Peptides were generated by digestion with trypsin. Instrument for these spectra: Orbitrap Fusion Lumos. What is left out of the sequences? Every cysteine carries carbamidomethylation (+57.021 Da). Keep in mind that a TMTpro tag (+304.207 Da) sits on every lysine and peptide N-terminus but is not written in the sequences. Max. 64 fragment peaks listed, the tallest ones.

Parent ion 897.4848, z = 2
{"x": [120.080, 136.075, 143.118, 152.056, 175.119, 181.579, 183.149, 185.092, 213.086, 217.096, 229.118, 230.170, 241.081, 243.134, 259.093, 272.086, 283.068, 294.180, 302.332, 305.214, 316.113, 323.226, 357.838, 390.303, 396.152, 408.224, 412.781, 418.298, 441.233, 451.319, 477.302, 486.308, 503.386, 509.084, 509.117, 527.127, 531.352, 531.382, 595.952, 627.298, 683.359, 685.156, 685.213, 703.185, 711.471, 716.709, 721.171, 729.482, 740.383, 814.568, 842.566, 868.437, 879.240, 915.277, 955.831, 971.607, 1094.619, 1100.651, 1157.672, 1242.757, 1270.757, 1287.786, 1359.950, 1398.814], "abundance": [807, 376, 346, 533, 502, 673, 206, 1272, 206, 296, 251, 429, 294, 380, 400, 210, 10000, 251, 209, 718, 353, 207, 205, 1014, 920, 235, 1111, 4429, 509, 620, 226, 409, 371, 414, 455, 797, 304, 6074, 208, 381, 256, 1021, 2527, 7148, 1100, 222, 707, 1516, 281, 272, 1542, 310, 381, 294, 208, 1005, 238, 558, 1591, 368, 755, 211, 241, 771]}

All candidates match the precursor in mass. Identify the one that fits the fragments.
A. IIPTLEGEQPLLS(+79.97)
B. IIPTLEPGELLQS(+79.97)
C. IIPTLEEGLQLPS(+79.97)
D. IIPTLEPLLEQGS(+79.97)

C - IIPTLEEGLQLPS(+79.97). In terms of matched b and y ions, the counts are 6 for A, 5 for B, 11 for C and 5 for D.

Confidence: 99%
Explained peaks: y2 at 283.068 | b2 at 531.382 | b1 at 418.298 | b8 at 1157.672 | b5 at 842.566 | b4 at 729.482 | y2-H3PO4 at 185.092 | b4-H2O at 711.471 | a1 at 390.303 | b6 at 971.607 | y3 at 396.152 | b10 at 1398.814 | b9 at 1270.757 | intact tag at 305.214 | b7 at 1100.651 | int(PTLE) at 441.233 | int(EE) at 259.093 | int(PTLEEG) at 627.298 | int(LE) at 243.134 | a2 at 503.386 | a9 at 1242.757 | int(EEG) at 316.113 | int(EE-H2O) at 241.081 | a5 at 814.568